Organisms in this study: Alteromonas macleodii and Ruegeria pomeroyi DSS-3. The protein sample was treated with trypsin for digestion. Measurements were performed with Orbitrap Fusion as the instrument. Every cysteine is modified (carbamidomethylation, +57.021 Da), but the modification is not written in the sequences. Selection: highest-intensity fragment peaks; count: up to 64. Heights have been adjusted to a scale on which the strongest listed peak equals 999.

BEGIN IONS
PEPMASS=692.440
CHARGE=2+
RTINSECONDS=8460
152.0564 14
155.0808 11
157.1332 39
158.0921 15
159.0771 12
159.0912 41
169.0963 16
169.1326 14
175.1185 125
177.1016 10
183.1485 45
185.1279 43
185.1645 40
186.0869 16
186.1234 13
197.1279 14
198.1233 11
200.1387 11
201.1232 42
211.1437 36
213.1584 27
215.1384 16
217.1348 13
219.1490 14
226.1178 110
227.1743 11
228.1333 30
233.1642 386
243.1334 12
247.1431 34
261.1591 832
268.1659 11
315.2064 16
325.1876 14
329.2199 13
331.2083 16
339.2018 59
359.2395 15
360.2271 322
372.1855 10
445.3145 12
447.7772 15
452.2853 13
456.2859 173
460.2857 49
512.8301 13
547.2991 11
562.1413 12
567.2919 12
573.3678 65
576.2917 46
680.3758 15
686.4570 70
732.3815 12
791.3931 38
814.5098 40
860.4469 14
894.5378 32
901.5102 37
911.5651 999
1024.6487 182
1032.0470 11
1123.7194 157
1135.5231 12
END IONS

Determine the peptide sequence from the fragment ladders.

At charge 2+, a precursor m/z of 692.440 gives a neutral mass of 1382.865 Da.

y series | from C-terminus | start H2O + H+ (19.018):
y1 175.1185: +156.1007 = R
y3 359.2395: +184.1210 = perhaps A + L/I (order unknown)
y4 460.2857: +101.0462 = T
y5 573.3678: +113.0821 = L/I
y6 686.4570: +113.0892 = L/I
y7 814.5098: +128.0528 = Q
y8 911.5651: +97.0553 = P
y9 1024.6487: +113.0836 = L/I
y10 1123.7194: +99.0707 = V
Going from the last y ion to the whole peptide (MH+): 260.15 = perhaps F + L/I (order unknown)

From a start of one proton (1.007), the b ions read from the N-terminal end:
b2 261.1591: +260.1518 = perhaps F + L/I (order unknown)
b3 360.2271: +99.0680 = V

Combined: (260.1518 Da)VLPQLLT(184.1210 Da)R. These steps give only the mass of each gap. Mass does not tell L from I, so L stands for either.

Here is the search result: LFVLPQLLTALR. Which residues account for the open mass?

260.1518 Da is LF, whose residues add up to 260.152.
184.1210 Da is AL, whose residues add up to 184.121.
Total: 1382.865 Da calculated, 1382.865 Da from the precursor.

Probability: 0.99
Assignments:
ion	m/z
AL-CO internal	157.1332
y1-NH3+	158.0921
y1+	175.1185
LP-CO internal	183.1485
AL internal	185.1279
VL-CO internal	185.1645
LT-H2O internal	197.1279
PQ-CO internal	198.1233
LP internal	211.1437
VL internal	213.1584
LT internal	215.1384
FV-CO internal	219.1490
PQ internal	226.1178
LL internal	227.1743
a2+	233.1642
FV internal	247.1431
b2+	261.1591
LPQ internal	339.2018
y3+	359.2395
b3+	360.2271
y8-NH3++	447.7772
LPQL internal	452.2853
y8++	456.2859
y4+	460.2857
y9++	512.8301
y5+	573.3678
y6+	686.4570
y7+	814.5098
y8-NH3+	894.5378
y8+	911.5651
y9+	1024.6487
y10+	1123.7194